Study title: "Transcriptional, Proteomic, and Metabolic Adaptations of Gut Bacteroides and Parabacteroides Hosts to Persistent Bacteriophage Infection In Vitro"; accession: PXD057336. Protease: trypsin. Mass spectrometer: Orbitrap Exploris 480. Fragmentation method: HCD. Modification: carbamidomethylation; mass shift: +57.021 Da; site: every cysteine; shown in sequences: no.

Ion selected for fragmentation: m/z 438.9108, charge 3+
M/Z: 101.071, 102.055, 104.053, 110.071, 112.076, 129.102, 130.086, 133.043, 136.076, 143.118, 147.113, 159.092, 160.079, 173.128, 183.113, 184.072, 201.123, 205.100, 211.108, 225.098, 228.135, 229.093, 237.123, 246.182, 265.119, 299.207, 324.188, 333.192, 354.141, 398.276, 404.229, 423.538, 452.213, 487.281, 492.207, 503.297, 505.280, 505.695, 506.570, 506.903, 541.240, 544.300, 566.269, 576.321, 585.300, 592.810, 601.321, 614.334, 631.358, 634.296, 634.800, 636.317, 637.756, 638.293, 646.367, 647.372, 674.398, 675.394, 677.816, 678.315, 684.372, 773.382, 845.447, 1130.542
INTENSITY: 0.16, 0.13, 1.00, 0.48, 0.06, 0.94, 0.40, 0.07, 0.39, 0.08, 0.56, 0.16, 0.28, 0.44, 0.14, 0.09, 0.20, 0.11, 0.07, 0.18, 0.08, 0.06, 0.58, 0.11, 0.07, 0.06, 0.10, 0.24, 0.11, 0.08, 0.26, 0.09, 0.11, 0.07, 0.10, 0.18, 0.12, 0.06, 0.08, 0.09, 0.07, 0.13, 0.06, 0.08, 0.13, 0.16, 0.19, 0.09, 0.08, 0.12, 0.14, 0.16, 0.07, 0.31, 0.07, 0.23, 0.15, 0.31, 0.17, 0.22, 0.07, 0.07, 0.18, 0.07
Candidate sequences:
* LNNKDVQVAWK, probability 0.99
Modified residues: none; Elemental formula: C59H95N17O17; Matched intensity: 35%; Measured neutral mass: 1313.711 Da
Labelled peaks: 147.113 (y1); 333.192 (y2); 404.229 (y3); 503.297 (y4); 631.358 (y5); 845.447 (y7); 487.281 (y8++); 544.300 (y9++); 601.321 (y10++); 228.135 (b2); 585.300 (b5); 684.372 (b6); 129.102 (y1-H2O); 130.086 (y1-NH3); 614.334 (y5-NH3); 592.810 (y10-NH3++); 211.108 (b2-NH3); 101.071 (imm(Q)); 159.092 (imm(W))
Probable second peptide in the scan: MTYSHEVEHMCVVK, charge 4, m/z 438.20; its peaks: 246.182 (y2); 505.280 (y4); 636.317 (y5); 773.382 (y6); 1130.542 (y9)